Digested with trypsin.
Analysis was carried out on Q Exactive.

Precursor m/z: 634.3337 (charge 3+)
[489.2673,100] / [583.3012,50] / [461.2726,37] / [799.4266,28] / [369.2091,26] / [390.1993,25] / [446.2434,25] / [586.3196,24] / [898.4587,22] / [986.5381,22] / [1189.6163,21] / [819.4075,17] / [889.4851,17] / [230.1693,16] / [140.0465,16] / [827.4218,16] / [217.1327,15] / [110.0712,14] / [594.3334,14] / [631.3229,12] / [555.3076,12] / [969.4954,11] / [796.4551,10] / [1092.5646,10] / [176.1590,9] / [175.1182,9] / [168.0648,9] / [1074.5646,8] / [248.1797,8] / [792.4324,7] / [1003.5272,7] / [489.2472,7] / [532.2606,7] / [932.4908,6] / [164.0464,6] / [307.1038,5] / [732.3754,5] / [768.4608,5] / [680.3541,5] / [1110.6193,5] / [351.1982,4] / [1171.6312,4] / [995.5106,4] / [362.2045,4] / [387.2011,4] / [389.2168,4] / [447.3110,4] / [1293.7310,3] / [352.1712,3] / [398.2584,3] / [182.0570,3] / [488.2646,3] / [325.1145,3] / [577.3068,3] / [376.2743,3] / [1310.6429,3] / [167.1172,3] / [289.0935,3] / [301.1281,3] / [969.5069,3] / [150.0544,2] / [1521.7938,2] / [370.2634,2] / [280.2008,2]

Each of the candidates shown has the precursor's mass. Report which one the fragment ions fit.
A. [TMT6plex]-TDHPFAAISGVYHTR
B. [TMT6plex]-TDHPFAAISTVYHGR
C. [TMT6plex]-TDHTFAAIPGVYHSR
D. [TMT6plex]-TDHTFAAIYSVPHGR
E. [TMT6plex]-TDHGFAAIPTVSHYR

Choose B, [TMT6plex]-TDHPFAAISTVYHGR. Matched b and y ions: 12 for A, 14 for B, 3 for C, 3 for D and 3 for E.

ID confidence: confident, 99%
Peak labels:
imm H 110.07
y_1 175.12
tag ion 230.17
y_3-NH3 352.17
internal-PFAA 387.20
b_2 446.24
y_4 532.26
a_3 555.31
b_3 583.30
y_5 631.32
b_4 680.35
y_6 732.38
a_5 799.43
y_7 819.41
b_5 827.42
b_6 898.46
y_8 932.49
b_7 969.50
y_9 1003.53
y_10 1074.56